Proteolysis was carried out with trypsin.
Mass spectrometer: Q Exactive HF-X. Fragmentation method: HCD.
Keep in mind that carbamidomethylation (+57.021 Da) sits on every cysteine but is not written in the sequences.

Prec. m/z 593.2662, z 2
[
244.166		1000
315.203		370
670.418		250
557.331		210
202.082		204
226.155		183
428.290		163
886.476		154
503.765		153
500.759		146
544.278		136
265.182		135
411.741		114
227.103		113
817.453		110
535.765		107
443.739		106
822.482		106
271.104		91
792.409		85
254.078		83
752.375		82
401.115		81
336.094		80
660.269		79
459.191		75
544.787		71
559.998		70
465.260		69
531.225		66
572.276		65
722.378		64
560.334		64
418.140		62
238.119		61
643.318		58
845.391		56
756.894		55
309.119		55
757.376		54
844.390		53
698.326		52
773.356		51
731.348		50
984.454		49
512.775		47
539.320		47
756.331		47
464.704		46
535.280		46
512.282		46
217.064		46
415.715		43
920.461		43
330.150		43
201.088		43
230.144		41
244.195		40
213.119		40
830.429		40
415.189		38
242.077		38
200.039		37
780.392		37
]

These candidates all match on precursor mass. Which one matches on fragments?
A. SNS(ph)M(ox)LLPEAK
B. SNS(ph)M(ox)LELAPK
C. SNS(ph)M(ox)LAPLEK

Option B. The counts of b and y ions that match are 5 for A, 8 for B and 5 for C.

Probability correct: 99%
Fragment assignments:
mz,ion
202.082,b2
226.155,y2-H2O
244.166,y2
271.104,b3-H3PO4
315.203,y3
418.140,b4-H3PO4
428.290,y4
443.739,y8-H3PO4++
500.759,y9-H3PO4++
531.225,b5-H3PO4
539.320,y5-H2O
544.278,p-H3PO4++
557.331,y5
660.269,b6-H3PO4
670.418,y6
773.356,b7-H3PO4
817.453,y7
844.390,b8-H3PO4
845.391,b8-H3PO4 isotope
886.476,y8-H3PO4
984.454,y8